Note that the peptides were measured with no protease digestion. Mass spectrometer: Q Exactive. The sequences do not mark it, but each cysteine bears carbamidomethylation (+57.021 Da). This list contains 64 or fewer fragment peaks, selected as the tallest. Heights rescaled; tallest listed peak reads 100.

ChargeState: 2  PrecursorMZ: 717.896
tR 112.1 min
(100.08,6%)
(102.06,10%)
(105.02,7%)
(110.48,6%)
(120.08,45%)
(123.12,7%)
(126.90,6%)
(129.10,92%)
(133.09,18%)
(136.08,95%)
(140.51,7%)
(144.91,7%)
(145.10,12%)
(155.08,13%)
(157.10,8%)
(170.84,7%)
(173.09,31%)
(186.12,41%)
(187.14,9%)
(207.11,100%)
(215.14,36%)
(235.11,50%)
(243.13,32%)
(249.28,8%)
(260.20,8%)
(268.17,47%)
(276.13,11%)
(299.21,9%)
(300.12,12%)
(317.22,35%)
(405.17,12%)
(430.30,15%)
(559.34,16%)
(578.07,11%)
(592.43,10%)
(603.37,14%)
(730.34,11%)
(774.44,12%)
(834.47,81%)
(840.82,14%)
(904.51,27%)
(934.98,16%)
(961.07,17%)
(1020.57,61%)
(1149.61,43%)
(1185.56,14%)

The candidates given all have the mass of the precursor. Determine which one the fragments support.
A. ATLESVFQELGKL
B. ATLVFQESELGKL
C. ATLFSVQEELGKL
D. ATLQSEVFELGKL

A, peptide ATLESVFQELGKL. A count of matched b and y ions gives 8 for A, 6 for B, 6 for C and 6 for D.

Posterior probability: 99%
Explained peaks: 102.06 is imm(E), 120.08 is imm(F), 145.10 is a2, 155.08 is b2-H2O, 173.09 is b2, 260.20 is y2, 268.17 is b3-H2O, 299.21 is y3-H2O, 317.22 is y3, 405.17 is internal FQE, 430.30 is y4, 559.34 is y5, 834.47 is y7, 1020.57 is y9, 1149.61 is y10